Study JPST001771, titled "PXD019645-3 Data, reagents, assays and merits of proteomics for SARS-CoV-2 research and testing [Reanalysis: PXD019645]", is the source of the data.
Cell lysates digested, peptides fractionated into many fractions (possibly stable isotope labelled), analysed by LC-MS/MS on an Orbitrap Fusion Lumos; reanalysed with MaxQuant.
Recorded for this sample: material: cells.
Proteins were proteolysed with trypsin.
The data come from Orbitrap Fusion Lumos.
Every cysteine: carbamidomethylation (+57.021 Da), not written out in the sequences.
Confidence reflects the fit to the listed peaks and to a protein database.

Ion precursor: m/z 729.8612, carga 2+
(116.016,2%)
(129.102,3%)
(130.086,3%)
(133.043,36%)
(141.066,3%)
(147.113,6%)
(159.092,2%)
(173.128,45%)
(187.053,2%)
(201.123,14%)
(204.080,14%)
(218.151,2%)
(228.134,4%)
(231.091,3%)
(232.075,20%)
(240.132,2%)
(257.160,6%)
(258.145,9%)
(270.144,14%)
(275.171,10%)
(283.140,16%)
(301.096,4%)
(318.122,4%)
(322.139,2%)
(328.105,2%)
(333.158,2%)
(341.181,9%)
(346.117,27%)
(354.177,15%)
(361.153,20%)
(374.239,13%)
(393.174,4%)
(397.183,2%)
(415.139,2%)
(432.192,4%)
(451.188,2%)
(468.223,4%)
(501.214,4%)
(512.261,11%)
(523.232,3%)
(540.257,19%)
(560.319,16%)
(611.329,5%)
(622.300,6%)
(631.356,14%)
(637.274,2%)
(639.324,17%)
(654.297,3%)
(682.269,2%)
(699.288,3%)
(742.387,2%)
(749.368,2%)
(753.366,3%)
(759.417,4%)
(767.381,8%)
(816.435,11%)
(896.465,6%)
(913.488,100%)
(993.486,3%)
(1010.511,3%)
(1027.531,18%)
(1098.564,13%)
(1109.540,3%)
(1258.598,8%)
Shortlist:
1. SICANPGQAWVQK (0.99)
Mods: only the fixed ones
Bonds covered: 11 of 12
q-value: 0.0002
Peak identities: 129.102 [y1-H2O] | 130.086 [y1-NH3] | 133.043 [imm C(cam)] | 147.113 [y1] | 159.092 [imm W] | 173.128 [a2] | 201.123 [b2] | 204.080 [int. CA-CO] | 228.134 [int. VQ] | 232.075 [int. CA] | 257.160 [y2-H2O] | 258.145 [y2-NH3] | 275.171 [y2] | 283.140 [int. ANP] | 333.158 [a3] | 346.117 [int. CAN] | 354.177 [int. PGQA] | 361.153 [b3] | 374.239 [y3] | 397.183 [int. NPGQ] | 432.192 [b4] | 540.257 [int. PGQAW] | 560.319 [y4] | 631.356 [y5] | 639.324 [int. PGQAWV] | 742.387 [y6-NH3] | 759.417 [y6] | 816.435 [y7] | 896.465 [y8-NH3] | 913.488 [y8] | 1010.511 [y9-NH3] | 1027.531 [y9] | 1098.564 [y10] | 1258.598 [y11]